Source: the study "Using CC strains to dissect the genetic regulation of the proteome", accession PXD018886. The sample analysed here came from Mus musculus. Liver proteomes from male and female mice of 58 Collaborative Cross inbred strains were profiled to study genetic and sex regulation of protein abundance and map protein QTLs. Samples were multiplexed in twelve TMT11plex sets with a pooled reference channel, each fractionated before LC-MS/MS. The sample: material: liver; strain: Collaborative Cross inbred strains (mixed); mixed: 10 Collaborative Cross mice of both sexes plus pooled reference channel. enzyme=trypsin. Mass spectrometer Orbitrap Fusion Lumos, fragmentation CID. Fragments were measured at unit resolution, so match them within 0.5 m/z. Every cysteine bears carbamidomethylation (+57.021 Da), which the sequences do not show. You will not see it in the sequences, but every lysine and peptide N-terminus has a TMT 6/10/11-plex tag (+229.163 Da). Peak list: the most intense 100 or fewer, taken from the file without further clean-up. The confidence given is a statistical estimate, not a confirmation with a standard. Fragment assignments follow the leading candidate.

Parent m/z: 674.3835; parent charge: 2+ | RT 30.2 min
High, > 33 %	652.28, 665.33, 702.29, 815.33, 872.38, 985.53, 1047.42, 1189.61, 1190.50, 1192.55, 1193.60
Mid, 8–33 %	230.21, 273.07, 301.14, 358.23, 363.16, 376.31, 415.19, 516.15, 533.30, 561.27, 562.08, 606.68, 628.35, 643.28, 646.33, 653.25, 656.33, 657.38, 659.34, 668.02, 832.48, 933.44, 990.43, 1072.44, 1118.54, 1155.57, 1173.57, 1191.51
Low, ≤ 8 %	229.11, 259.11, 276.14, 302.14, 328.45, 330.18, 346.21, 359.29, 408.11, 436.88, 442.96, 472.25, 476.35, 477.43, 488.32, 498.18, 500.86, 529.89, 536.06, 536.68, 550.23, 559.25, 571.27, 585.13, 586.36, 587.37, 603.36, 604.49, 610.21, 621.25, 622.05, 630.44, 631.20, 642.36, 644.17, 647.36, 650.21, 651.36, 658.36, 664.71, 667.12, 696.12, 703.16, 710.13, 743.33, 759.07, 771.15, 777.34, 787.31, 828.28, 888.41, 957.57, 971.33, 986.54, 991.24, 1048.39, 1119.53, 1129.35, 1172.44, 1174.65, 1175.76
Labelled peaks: y2+ +TR at 276.14, y3+ +S at 363.16, y5+ +GI at 533.30, y6+ +L at 646.33, y7+ +W at 832.48, y8+ +T at 933.44, y9+ +G at 990.43, y10+ +G at 1047.42, b1+ +A at 301.14, b2+ +G at 358.23, b3+ +G at 415.19, b4+ +T at 516.15, b5+ +W at 702.29, b6+ +L at 815.33, b7+ +G at 872.38, b8+ +I at 985.53, b9+ +S at 1072.44, b10+ +T at 1173.57, y6-H2O+ at 628.35, b4-H2O+ at 498.18, b10-H2O+ at 1155.57, a1+ at 273.07, a2+ at 330.18, a4+ at 488.32, precursor-H2O++ at 665.33, y6+ iso1 at 647.36, b5+ iso1 at 703.16, b8+ iso1 at 986.54, y9+ iso1 at 991.24, y10+ iso1 at 1048.39, b10+ iso1 at 1174.65
Proposed peptides:
1. AGGTWLGISTR - very high, 99%
Chemical formula: C57[13C]4H99N16[15N]O17
Precursor error: +1.1 ppm
Explained intensity: 45%
Cleavages seen: 10 of 10
Protein: Transport and Golgi organization 2 homolog (Tango2, P54797)
Protein positions: 57-67
Species: Mus musculus
Precursor neutral mass: 1346.752 Da